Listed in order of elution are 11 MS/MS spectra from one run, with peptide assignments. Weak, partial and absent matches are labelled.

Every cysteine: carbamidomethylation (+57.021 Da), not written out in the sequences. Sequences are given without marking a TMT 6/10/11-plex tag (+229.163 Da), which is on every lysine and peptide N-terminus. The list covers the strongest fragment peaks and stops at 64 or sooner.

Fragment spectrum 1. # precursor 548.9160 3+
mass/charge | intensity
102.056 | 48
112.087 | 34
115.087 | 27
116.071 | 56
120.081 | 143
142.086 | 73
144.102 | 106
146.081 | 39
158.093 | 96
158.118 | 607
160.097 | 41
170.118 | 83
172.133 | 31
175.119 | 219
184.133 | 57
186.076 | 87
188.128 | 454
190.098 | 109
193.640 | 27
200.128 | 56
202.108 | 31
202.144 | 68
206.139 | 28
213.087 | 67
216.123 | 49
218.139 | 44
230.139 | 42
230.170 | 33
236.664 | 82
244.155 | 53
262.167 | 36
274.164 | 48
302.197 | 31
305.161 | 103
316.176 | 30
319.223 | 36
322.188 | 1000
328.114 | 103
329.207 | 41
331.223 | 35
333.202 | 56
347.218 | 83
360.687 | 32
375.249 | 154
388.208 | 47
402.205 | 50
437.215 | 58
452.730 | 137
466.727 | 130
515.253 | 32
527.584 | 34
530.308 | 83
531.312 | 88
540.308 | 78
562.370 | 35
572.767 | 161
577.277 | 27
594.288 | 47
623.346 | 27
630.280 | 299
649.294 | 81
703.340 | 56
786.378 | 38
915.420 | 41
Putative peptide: RNGM[Dioxidation]M[Oxidation]EPDDFR (90%)
Modified residues: dioxidation on M4 and oxidation on M5 | Intensity explained: 34% | Bonds covered: 6 of 10 | Taxon: Mus musculus | Observed mass: 1643.726 Da
Assignments:
immonium E 102.056
immonium R-NH3 112.087
immonium F 120.081
y1-NH3 158.093
y1 175.119
b1^2 193.640
intact tag 230.170
y2-NH3 305.161
y2 322.188
internal PDD 328.114
b4^2 360.687
y3 437.215
precursor-CH4SO^3 527.584
b3-NH3 540.308
y5 649.294
b4-NH3 703.340

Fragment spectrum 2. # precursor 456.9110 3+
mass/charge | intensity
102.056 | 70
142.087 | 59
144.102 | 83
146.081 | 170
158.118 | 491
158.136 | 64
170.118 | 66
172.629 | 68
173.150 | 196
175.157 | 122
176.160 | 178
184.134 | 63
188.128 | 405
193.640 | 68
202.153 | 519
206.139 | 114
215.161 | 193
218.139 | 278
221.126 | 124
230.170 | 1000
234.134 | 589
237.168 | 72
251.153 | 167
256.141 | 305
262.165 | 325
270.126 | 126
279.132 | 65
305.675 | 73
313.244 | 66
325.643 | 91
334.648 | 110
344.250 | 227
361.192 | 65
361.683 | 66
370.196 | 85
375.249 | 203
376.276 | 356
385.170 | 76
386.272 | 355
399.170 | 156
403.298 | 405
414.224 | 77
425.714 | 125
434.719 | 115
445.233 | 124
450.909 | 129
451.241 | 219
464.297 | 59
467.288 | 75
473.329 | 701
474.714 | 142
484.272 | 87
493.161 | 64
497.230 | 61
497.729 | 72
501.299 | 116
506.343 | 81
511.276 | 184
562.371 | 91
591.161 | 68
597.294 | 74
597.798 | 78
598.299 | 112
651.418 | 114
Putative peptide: RDEEVPK plus a calcium ion in place of two protons (+37.947 Da), site not determined (90%)
Taxon: Mus musculus | Observed mass: 1367.711 Da
Assignments:
immonium E 102.056
b1^2 193.640
intact tag 230.170
y2^2 237.168
b2^2 251.153
y4-H2O^2 361.192
y4-NH3^2 361.683
y4^2 370.196
y1 376.276
b1 386.272
b4^2 399.170
y5-H2O^2 425.714
y5^2 434.719
precursor-H2O^3 450.909
precursor-NH3^3 451.241
y2 473.329
b2-NH3 484.272
internal EE[Cation:Ca]VP 493.161
b6^2 497.230
b6^2 iso1 497.729
b2 501.299

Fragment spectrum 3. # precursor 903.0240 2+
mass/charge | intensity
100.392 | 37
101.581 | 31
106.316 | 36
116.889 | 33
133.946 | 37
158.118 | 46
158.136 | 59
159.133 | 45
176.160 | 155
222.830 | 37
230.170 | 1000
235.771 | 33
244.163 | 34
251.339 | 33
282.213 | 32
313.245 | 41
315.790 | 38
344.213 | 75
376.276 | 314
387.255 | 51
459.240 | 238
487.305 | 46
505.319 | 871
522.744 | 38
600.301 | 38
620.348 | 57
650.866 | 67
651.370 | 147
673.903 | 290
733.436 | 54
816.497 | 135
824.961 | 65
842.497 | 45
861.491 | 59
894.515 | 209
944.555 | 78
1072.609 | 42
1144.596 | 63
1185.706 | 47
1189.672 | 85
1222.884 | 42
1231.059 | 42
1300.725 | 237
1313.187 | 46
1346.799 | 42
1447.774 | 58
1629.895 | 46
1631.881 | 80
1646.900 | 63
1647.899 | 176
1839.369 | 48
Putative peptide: NDKQQLDEK (99%)
Modified residues: only the fixed ones | Intensity explained: 68% | Bonds covered: 8 of 8 | Observed mass: 1804.033 Da
Assignments:
intact tag 230.170
b1 344.213
y1 376.276
b2 459.240
y2-H2O 487.305
y2 505.319
y3 620.348
b7^2 650.866
y7^2 673.903
y4 733.436
b3 816.497
y5 861.491
precursor-NH3^2 894.515
b4 944.555
b5 1072.609
b6 1185.706
b7 1300.725
y7 1346.799

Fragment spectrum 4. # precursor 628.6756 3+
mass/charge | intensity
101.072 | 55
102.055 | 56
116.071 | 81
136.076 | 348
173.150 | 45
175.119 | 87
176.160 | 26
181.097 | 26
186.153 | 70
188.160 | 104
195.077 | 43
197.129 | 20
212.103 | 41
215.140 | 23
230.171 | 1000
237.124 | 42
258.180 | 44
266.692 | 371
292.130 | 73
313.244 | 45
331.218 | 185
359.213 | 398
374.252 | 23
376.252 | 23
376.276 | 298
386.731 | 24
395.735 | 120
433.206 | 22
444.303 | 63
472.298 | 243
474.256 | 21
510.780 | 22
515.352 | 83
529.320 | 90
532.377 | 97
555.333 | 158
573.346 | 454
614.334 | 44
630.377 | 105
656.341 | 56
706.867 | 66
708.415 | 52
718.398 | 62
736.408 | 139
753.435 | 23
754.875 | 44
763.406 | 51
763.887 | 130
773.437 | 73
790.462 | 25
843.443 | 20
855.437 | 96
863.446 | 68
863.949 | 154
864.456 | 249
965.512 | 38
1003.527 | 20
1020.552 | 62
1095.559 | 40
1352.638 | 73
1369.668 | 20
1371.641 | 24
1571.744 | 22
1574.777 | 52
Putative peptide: not identified
Observed mass: 1883.005 Da

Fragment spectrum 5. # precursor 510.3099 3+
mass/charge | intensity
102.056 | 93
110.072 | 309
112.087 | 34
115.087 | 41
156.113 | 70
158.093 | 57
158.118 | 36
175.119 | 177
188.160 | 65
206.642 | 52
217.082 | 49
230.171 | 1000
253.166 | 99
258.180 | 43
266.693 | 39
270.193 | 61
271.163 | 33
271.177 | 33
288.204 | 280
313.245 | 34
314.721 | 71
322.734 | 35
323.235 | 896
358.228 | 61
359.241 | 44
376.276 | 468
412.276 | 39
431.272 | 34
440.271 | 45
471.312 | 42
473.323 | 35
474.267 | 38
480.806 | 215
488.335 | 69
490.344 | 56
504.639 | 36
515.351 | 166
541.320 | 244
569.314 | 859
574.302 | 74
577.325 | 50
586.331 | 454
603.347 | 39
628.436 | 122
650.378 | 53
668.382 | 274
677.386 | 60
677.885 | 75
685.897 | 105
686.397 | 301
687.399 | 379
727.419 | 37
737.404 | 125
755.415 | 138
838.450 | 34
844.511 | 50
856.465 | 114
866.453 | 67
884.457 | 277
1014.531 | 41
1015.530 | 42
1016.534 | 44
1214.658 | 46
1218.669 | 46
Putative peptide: D[Dehydrated]LEVSEIRK (85%)
Modified residues: dehydration on D1 | Intensity explained: 62% | Bonds covered: 7 of 8 | Taxon: Mus musculus | Observed mass: 1527.908 Da
Assignments:
immonium E 102.056
immonium R-NH3 112.087
internal SE 217.082
intact tag 230.171
y2-NH3^2 258.180
y2^2 266.693
internal IR 270.193
y3-NH3^2 314.721
y3^2 323.235
y1 376.276
a2 412.276
y5^2 431.272
b2 440.271
y6^2 480.806
y2-NH3 515.351
a3 541.320
b3 569.314
b8^2 577.325
y3-NH3 628.436
b4-H2O 650.378
b4 668.382
a5 727.419
b5-H2O 737.404
b5 755.415
y5-NH3 844.511
a6 856.465
b6-H2O 866.453
b6 884.457

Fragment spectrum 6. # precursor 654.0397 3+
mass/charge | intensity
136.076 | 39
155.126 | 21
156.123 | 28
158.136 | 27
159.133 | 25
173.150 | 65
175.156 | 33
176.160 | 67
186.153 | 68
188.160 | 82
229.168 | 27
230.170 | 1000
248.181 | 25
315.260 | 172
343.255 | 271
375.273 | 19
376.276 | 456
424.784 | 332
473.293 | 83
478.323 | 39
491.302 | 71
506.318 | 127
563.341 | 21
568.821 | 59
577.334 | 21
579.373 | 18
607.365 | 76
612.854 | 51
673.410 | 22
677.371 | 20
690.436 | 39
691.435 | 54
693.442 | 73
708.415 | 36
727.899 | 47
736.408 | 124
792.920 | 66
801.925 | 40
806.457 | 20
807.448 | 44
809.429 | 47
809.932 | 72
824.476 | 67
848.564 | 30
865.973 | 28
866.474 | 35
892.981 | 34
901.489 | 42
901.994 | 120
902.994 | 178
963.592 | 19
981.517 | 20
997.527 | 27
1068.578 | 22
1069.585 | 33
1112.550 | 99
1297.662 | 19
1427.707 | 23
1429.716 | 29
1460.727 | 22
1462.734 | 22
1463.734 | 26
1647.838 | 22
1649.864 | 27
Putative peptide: LYTEAW[Trp->Kynurenin]DKDK (90%)
Modified residues: oxidation to kynurenine on W6 | Intensity explained: 69% | Bonds covered: 9 of 9 | Taxon: Mus musculus | Observed mass: 1959.097 Da
Assignments:
immonium Y 136.076
intact tag 230.170
a1 315.260
b1 343.255
y1 376.276
y3^2 424.784
y2-H2O 473.293
a2 478.323
y2 491.302
b2 506.318
y5-NH3^2 568.821
y5^2 577.334
a3 579.373
b3 607.365
y6^2 612.854
y7^2 677.371
a4 708.415
y8^2 727.899
b4 736.408
b9^2 792.920
b5 807.448
y9^2 809.429
y9^2 iso1 809.932
y3 848.564
y4 963.592
b6 997.527
b7 1112.550

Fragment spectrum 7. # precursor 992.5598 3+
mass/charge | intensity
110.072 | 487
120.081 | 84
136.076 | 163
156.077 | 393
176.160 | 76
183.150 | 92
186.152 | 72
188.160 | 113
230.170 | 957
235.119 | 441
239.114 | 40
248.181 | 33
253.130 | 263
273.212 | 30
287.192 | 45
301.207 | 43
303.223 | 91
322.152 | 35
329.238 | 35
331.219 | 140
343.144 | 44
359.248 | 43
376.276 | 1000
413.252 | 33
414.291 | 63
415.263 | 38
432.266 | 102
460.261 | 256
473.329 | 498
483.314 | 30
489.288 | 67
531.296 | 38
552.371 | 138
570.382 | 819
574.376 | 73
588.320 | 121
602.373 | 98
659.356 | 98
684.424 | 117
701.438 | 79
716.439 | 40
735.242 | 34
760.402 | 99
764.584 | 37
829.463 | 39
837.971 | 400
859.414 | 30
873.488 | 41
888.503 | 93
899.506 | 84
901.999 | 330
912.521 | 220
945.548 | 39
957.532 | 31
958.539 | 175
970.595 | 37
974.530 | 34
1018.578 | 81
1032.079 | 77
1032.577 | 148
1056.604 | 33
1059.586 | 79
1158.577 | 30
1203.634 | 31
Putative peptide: TEAGATLTVKEDQIFPMNPPK isolated at M+1 (99%)
Modified residues: only the fixed ones | Intensity explained: 64% | Bonds covered: 16 of 20 | Taxon: Mus musculus | Observed mass: 2974.658 Da (M+1 peak)
Assignments:
immonium F 120.081
intact tag 230.170
a1 303.223
b1 331.219
internal PMN 343.144
y1-NH3 359.248
y1 376.276
a2 432.266
b2 460.261
y2 473.329
b3 531.296
y3-H2O 552.371
y3 570.382
b4 588.320
b5 659.356
y4 684.424
b6 760.402
b12-NH3^2 829.463
b12^2 837.971
b7 873.488
b13^2 901.999
y6 912.521
b14^2 958.539
b8 974.530
b15^2 1032.079
b15^2 iso1 1032.577
y7 1059.586

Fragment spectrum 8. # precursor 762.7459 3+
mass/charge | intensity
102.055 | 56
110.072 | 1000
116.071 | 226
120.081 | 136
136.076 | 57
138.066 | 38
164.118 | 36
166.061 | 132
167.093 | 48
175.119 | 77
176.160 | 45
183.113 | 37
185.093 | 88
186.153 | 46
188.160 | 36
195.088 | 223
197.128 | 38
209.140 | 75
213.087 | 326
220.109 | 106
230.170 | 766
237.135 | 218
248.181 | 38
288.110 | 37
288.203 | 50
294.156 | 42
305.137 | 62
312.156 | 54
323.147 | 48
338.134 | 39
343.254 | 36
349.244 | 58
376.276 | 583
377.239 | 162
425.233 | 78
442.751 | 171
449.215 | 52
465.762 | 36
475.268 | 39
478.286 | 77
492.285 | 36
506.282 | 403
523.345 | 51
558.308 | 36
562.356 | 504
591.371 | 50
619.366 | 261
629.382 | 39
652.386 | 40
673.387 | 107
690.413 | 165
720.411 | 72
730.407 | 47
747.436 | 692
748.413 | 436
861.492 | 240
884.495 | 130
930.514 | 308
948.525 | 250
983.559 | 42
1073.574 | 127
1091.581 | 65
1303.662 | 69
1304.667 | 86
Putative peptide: FEIELSE[Methyl]PDVHGQWK (90%)
Modified residues: methylation on E7 | Intensity explained: 85% | Bonds covered: 13 of 14 | Taxon: Mus musculus | Observed mass: 2285.216 Da
Assignments:
immonium E 102.055
immonium H 110.072
immonium F 120.081
internal HG-CO 167.093
internal PD-CO 185.093
internal HG 195.088
internal VH-CO 209.140
internal PD 213.087
intact tag 230.170
internal VH 237.135
internal VHG 294.156
internal PDV 312.156
internal HGQ 323.147
a1 349.244
y1 376.276
b1 377.239
y5^2 442.751
internal PDVH 449.215
a2 478.286
y6^2 492.285
b2 506.282
y2 562.356
a3 591.371
b3 619.366
y3-NH3 673.387
y3 690.413
a4 720.411
y4 747.436
b4 748.413
b5 861.492
y5 884.495
b6-H2O 930.514
b6 948.525
y6 983.559
b7-H2O 1073.574
b7 1091.581
b9 1303.662
b9 iso1 1304.667

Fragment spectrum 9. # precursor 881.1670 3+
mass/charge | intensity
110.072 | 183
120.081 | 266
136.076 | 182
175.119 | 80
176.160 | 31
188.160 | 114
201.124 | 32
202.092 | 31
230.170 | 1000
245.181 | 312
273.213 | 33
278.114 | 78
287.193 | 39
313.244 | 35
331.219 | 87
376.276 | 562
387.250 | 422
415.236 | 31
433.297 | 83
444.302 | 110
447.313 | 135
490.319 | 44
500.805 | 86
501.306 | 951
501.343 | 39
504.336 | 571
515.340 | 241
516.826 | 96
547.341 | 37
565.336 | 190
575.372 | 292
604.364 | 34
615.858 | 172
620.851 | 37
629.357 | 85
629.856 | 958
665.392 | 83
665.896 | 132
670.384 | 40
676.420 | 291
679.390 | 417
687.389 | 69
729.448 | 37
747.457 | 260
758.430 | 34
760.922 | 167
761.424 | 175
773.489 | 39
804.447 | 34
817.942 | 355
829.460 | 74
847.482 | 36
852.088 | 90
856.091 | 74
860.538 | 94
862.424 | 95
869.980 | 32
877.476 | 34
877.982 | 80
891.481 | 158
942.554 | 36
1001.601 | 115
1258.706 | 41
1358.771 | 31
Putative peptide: AKDIN[Deamidated]QEVYNFLATAGAK (98%)
Modified residues: deamidation on N5 | Intensity explained: 73% | Bonds covered: 14 of 17 | Taxon: Mus musculus | Observed mass: 2640.479 Da
Assignments:
immonium F 120.081
immonium Y 136.076
intact tag 230.170
a1 273.213
internal YN 278.114
y1 376.276
b3^2 387.250
y2 447.313
b5^2 501.306
y3 504.336
b6^2 565.336
y4 575.372
b7-H2O^2 620.851
b7^2 629.856
b8-H2O^2 670.384
y5 676.420
b8^2 679.390
y6-H2O 729.448
y6 747.457
b9^2 760.922
b9^2 iso1 761.424
b3 773.489
b10^2 817.942
y7 860.538
b11^2 891.481
b5 1001.601
b7 1258.706

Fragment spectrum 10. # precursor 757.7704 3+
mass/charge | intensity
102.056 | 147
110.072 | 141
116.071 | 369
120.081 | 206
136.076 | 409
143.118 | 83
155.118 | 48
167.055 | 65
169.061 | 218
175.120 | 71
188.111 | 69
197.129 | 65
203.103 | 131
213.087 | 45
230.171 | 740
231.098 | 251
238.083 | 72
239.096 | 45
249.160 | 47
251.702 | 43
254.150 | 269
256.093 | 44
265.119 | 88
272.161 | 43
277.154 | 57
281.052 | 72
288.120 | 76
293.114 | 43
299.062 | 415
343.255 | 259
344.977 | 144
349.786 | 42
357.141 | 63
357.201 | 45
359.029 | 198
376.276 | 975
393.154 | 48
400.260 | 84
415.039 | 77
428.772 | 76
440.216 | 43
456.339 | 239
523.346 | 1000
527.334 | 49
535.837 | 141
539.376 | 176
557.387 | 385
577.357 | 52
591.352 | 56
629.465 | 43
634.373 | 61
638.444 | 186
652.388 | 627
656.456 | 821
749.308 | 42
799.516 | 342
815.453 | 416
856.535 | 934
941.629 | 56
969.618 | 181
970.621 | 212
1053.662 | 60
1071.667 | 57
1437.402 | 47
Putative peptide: ILTVE[Methyl]GLTEGSLYEFK (90%)
Modified residues: methylation on E5 | Intensity explained: 75% | Bonds covered: 11 of 15 | Taxon: Mus musculus | Observed mass: 2270.289 Da
Assignments:
immonium E 102.056
immonium F 120.081
immonium Y 136.076
internal TE-CO 203.103
internal TE-H2O 213.087
intact tag 230.171
internal TE 231.098
internal LY-CO 249.160
internal GLT-H2O 254.150
internal YE-CO 265.119
internal GLT 272.161
internal LY 277.154
internal TEG 288.120
internal YE 293.114
b1 343.255
y1 376.276
b2 456.339
y2 523.346
b3-H2O 539.376
b3 557.387
y3-H2O 634.373
b4-H2O 638.444
y3 652.388
b4 656.456
b5 799.516
y4 815.453
b6 856.535
a7 941.629
b7 969.618
b7 iso1 970.621

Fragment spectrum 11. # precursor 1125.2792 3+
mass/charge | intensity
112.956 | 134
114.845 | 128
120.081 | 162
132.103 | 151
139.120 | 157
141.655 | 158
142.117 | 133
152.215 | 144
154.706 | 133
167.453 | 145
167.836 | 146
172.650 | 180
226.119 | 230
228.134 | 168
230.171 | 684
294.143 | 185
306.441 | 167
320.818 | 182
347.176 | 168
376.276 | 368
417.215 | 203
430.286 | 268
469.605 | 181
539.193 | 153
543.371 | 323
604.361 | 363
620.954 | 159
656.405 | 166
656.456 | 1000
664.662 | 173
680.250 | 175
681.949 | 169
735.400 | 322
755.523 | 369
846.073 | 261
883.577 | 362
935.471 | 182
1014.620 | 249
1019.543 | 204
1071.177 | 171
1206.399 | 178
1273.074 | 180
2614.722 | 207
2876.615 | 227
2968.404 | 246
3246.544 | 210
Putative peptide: SLLIVQMGPQEENLMIQSIGNIMNNK isolated at M+1 (90%)
Modified residues: only the fixed ones | Intensity explained: 42% | Bonds covered: 10 of 25 | Taxon: Mus musculus | Observed mass: 3372.816 Da (M+1 peak)
Assignments:
intact tag 230.171
y1 376.276
b2 430.286
b3 543.371
y3 604.361
b4 656.456
y4 735.400
b5 755.523
b6 883.577
b7 1014.620
y7 1019.543

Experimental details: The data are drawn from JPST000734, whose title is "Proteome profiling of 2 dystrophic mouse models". The sample originates from Mus musculus. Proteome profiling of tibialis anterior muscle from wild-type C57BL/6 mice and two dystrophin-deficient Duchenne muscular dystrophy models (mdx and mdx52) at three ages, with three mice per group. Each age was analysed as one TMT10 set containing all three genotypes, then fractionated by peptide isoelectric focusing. Experimental condition: strain: C57BL/6 background; material: tibialis anterior muscle; health: mixed: healthy and Duchenne muscular dystrophy models; time: 80 weeks of age; multiplexed genotypes: wild type, mdx, mdx52 (3 mice each); fraction: IEF fraction 58. Protease used: trypsin. How were the spectra acquired? On Q Exactive, using HCD.